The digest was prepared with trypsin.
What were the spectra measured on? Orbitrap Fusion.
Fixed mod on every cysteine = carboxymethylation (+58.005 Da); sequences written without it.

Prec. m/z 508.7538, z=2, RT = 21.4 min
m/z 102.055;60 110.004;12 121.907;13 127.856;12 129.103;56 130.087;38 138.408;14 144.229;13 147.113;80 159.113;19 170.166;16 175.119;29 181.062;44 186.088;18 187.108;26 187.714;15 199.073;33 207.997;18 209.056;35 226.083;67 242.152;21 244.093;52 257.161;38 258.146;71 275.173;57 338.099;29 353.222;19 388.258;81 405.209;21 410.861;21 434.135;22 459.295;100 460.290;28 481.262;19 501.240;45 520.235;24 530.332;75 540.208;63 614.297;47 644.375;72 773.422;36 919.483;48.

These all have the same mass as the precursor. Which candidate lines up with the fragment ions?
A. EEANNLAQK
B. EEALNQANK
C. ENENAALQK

It's C: ENENAALQK.

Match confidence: confident
Annotated peaks: a1 at 102.055 | y1-H2O at 129.103 | y1-NH3 at 130.087 | y1 at 147.113 | internal-NA at 186.088 | b2-H2O at 226.083 | internal-LQ at 242.152 | b2 at 244.093 | y2-H2O at 257.161 | y2-NH3 at 258.146 | y2 at 275.173 | y3 at 388.258 | y4 at 459.295 | y5 at 530.332 | b5-H2O at 540.208 | y6 at 644.375 | y7 at 773.422